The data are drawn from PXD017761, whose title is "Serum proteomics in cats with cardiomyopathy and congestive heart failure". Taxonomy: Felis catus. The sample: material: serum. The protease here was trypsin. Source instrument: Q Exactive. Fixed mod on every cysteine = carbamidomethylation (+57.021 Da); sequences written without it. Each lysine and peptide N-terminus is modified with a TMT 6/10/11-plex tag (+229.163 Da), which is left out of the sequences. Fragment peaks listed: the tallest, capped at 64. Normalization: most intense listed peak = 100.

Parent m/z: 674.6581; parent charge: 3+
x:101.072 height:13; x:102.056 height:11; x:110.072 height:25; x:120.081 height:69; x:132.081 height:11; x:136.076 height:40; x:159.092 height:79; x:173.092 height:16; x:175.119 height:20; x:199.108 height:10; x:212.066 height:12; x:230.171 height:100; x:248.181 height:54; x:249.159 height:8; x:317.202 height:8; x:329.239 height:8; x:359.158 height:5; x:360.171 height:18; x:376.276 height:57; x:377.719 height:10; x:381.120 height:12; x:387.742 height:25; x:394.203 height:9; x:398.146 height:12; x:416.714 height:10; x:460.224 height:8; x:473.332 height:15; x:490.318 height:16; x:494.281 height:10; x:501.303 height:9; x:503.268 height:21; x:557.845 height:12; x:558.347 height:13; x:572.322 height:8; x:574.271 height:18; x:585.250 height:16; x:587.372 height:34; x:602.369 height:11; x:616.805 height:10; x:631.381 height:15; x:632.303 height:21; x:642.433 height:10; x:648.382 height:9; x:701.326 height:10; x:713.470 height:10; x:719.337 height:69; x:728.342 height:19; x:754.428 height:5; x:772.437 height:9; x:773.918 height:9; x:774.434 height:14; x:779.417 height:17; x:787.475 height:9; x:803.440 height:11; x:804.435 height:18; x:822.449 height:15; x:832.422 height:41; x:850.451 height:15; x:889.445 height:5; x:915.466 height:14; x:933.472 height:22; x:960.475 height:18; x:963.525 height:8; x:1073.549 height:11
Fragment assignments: 136.076 -> immonium Y, 175.119 -> y1, 230.171 -> whole tag, 494.281 -> b2, 779.417 -> b5, 850.451 -> b6
ID: TYLGN(deam)ALVCTCYGGSR (40%)
Neutral mass: 2020.952 Da